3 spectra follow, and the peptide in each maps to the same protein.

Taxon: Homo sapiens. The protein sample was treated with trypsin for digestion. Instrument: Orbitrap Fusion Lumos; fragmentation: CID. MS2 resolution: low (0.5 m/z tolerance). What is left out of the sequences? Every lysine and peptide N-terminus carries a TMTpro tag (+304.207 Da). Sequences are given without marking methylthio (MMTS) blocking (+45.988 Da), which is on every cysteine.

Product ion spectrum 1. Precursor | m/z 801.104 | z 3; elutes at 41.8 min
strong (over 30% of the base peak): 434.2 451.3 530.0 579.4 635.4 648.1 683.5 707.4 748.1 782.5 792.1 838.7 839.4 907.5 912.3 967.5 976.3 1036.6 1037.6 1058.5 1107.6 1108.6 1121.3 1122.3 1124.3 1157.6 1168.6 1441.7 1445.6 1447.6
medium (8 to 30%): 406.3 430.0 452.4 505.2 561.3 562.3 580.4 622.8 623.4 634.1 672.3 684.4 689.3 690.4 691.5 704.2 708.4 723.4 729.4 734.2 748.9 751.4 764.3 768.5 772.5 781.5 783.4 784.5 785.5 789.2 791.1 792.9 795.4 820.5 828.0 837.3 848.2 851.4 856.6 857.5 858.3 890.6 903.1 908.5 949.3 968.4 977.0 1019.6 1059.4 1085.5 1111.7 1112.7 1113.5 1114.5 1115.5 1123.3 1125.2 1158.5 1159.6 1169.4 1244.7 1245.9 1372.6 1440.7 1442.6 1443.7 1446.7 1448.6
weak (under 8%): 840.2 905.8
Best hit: TVSHEAEVHAESLQQK
Certainty: very high, 99%
Also possible: none
Assignments: 406.3 b1 | 430.0 b5(2+) | 451.3 y1 | 452.4 y1 isotope | 505.2 b2 | 530.0 b7(2+) | 561.3 y2-18 | 562.3 y2-17 | 579.4 y2 or b8(2+) | 622.8 y8(2+) | 648.1 b9(2+) | 672.3 y9(2+) | 683.5 b10(2+) | 707.4 y3 | 708.4 y3 isotope | 729.4 b4 | 748.1 b11(2+) | 772.5 y11(2+) | 782.5 b12-18(2+) | 795.4 precursor-18(3+) | 820.5 y4 | 903.1 b14-18(2+) | 905.8 y13(2+) | 907.5 y5 | 908.5 y5 isotope | 912.3 b14(2+) | 976.3 b15(2+) | 1019.6 y6-17 | 1036.6 y6 | 1037.6 y6 isotope | 1058.5 b7 | 1059.4 b7 isotope | 1107.6 y7 | 1108.6 y7 isotope | 1157.6 b8 | 1158.5 b8 isotope | 1244.7 y8

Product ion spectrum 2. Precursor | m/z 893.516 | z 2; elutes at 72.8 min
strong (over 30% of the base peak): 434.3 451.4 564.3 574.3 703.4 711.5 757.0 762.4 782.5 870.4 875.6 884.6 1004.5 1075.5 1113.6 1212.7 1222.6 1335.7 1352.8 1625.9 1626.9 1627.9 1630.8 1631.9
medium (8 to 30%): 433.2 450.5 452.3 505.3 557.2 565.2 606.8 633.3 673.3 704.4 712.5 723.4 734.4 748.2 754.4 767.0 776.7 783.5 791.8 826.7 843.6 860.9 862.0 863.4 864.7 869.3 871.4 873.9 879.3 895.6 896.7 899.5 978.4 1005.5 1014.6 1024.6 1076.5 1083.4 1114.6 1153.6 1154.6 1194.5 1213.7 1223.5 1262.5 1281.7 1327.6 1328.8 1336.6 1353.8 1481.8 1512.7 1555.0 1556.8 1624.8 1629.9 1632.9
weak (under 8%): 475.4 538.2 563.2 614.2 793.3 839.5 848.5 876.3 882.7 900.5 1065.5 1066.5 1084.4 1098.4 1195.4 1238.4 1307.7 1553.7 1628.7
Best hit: EAQEEIAFLK
Certainty: very high, 99%
Also possible: none
Assignments: 433.2 y1-18 | 434.3 b1 | 451.4 y1 | 452.3 y1 isotope | 505.3 b2 | 564.3 y2 | 565.2 y2 isotope | 633.3 b3 | 711.5 y3 | 712.5 y3 isotope | 734.4 a4 | 762.4 b4 | 782.5 y4 | 783.5 y4 isotope | 863.4 a5 | 884.6 precursor-18(2+) | 895.6 y5 | 896.7 y5 isotope | 1004.5 b6 | 1005.5 b6 isotope | 1024.6 y6 | 1075.5 b7 | 1076.5 b7 isotope | 1153.6 y7 | 1154.6 y7 isotope | 1222.6 b8 | 1223.5 b8 isotope | 1281.7 y8 | 1307.7 a9 | 1335.7 b9 | 1336.6 b9 isotope | 1352.8 y9 | 1353.8 y9 isotope

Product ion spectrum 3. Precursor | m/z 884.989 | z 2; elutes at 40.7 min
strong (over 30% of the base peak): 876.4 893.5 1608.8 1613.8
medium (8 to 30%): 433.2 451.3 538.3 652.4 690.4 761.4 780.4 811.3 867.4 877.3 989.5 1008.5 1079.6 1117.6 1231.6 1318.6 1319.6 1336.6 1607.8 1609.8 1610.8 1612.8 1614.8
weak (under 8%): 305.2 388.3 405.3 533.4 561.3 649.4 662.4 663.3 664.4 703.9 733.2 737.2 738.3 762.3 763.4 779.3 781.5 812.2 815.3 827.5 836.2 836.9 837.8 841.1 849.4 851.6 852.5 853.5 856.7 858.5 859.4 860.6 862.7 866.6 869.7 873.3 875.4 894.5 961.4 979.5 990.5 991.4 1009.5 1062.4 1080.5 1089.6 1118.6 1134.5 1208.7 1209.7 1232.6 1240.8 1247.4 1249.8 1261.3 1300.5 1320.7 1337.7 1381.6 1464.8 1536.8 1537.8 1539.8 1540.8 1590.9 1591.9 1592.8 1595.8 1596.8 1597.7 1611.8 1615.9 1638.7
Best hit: QQEADIQNSK
Certainty: very high, 99%
Also possible: none
Assignments: 405.3 a1 | 433.2 b1 | 451.3 y1 | 538.3 y2 | 561.3 b2 | 652.4 y3 | 690.4 b3 | 761.4 b4 | 763.4 y4-17 | 780.4 y4 | 781.5 y4 isotope | 858.5 b5-18 | 893.5 y5 | 894.5 y5 isotope | 989.5 b6 | 1008.5 y6 | 1009.5 y6 isotope | 1079.6 y7 | 1080.5 y7 isotope | 1117.6 b7 | 1118.6 b7 isotope | 1208.7 y8 | 1209.7 y8 isotope | 1231.6 b8 | 1232.6 b8 isotope | 1300.5 b9-18 | 1318.6 b9 | 1336.6 y9 | 1337.7 y9 isotope

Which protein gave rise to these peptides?
Golgin subfamily B member 1 (GOLGB1, Q14789).